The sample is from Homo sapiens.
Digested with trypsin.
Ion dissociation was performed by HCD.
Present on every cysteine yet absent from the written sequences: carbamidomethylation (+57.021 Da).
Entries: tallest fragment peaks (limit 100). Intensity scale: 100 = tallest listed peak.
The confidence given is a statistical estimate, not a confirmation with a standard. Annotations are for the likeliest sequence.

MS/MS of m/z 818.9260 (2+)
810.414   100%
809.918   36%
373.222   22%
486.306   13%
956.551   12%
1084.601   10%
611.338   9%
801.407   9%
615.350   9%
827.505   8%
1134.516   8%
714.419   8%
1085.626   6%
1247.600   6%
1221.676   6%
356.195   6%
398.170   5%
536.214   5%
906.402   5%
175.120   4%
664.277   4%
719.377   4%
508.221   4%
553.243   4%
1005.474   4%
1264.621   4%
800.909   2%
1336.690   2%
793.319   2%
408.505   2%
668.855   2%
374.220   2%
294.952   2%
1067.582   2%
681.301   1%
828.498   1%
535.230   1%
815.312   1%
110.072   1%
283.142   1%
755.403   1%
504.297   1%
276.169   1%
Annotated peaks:
175.120 y1 +R
276.169 y2 +T
373.222 y3 +P
486.306 y4 +I
615.350 y5 +E
714.419 y6 +V
827.505 y7 +L
956.551 y8 +E
1084.601 y9 +Q
1221.676 y10 +H
611.338 y10 2+
1336.690 y11 +D
668.855 y11 2+
719.377 y12 2+ +T
553.243 b5
681.301 b6 +Q
1264.621 b11
356.195 y3-NH3
1067.582 y9-NH3
283.142 b3-H2O
398.170 b4-H2O
535.230 b5-H2O
536.214 b5-NH3
664.277 b6-NH3
793.319 b7-NH3
906.402 b8-NH3
1005.474 b9-NH3
1134.516 b10-NH3
1247.600 b11-NH3
809.918 prec-H2O 2+
810.414 prec-NH3 2+
110.072 immonium H
Sequence: QATDHQELVEIPTR
Chance of being right: 99%
Calculated mass: 1635.8216 Da
Mass error: +9.6 ppm
Bond coverage: 12 of 13
Source protein: Mitotic interactor and substrate of PLK1 (MISP, Q8IVT2)
Position in protein: 315-328
Species: Homo sapiens